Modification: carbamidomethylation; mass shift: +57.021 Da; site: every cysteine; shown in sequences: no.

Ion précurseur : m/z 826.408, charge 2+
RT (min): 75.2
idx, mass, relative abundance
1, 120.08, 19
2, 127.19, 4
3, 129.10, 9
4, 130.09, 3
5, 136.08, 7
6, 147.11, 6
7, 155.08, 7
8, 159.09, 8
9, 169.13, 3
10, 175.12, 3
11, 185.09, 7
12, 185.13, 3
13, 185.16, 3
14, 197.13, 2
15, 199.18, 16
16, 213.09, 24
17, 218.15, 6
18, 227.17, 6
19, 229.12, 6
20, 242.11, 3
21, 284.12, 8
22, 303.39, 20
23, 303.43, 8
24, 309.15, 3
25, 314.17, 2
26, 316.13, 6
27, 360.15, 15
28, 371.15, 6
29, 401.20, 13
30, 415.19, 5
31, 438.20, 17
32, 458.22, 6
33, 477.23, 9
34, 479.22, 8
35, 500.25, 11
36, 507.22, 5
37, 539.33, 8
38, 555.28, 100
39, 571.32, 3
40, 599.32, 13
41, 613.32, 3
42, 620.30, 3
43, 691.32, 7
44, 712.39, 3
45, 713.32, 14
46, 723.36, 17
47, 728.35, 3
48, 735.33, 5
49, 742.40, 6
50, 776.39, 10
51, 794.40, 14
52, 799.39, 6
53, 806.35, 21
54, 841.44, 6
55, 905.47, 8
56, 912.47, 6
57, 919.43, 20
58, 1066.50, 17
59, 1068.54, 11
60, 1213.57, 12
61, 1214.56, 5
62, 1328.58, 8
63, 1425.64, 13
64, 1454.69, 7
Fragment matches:
- imm(F), 120.08
- y1-18, 129.10
- y1-17, 130.09
- y1, 147.11
- a2, 199.18
- y2, 218.15
- b2, 227.17
- PDF internal, 360.15
- y5, 477.23
- PDFF internal, 507.22
- PDFFL internal, 620.30
- y7, 691.32
- y13^2, 713.32
- PDFFLD internal, 735.33
- y8, 806.35
- y9, 919.43
- y10, 1066.50
- y11, 1213.57
- y12, 1328.58
- y13, 1425.64
Plausible peptides:
  LLPDFFLDVDGSDAK - highly likely
Modified residues: none | Molecular formula: C76H114N16O25 | Theoretical neutral mass: 1650.8141 Da | Explained intensity: 34% | Bond coverage: 10 of 14 | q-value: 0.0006 | Species: Stylophora pistillata | Measured neutral mass: 1650.801 Da | Order taken from the database: V9-D10, G11-D13

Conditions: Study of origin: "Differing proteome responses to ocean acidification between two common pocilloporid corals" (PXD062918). Species sampled: Stylophora pistillata. Tissue lysed in 5% SDS buffer with grinding and sonication, reduced (DTT), alkylated (IAA), ethanol-precipitated, digested with trypsin, C18 SPE desalted; label-free LC-MS/MS on Q Exactive HF (P. damicornis) and Orbitrap Fusion Lumos. Proteins were cut into peptides with trypsin. Fragmentation type: HCD.